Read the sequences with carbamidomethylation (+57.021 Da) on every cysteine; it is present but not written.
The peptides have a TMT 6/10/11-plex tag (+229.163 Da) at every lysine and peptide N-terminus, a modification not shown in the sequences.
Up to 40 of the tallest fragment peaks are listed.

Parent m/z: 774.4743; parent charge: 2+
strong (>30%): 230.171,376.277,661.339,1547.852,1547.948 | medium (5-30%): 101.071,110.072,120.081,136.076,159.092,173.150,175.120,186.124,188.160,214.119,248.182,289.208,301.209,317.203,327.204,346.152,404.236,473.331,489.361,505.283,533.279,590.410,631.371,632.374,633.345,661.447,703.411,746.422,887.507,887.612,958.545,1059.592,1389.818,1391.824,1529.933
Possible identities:
- SSEQILATLK (prob. 0.99)
Modified residues: only the fixed ones
Elemental formula: C63[13C]8H124N14[15N]2O21
Mass error: +0.3 ppm
Matched intensity: 59%
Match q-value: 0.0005
Source protein: Pre-mRNA-processing factor 19 (PRPF19, Q9UMS4)
Taxon: Homo sapiens
Observed mass: 1546.934 Da
Order not fixed by the main ion series: none
What each peak is: Q immonium = 101.071, intact tag = 230.171, a1 = 289.208, b1 = 317.203, y1 = 376.277, b2 = 404.236, y2 = 489.361, a3 = 505.283, b3 = 533.279, y3 = 590.410, a4 = 633.345, b4 = 661.339, y4 = 661.447, b6 = 887.507, y6 = 887.612, b7 = 958.545, b8 = 1059.592, precursor = 1547.948

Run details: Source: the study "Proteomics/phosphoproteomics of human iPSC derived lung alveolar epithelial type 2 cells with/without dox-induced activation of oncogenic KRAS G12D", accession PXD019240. Species sampled: Homo sapiens. Conditions of this sample: strain: iPSC line with NKX2-1 GFP and SFTPC tdTomato reporters; material: iPSC-derived alveolar epithelial type 2 cells; genotype: doxycycline-inducible KRAS G12D in AAVS1; extract: whole proteome; tmt mix: doxycycline vs vehicle. Proteins were proteolysed with trypsin. The instrument was Q Exactive HF-X. Fragment peaks have been charge-reduced to 1+ wherever their charge could be determined.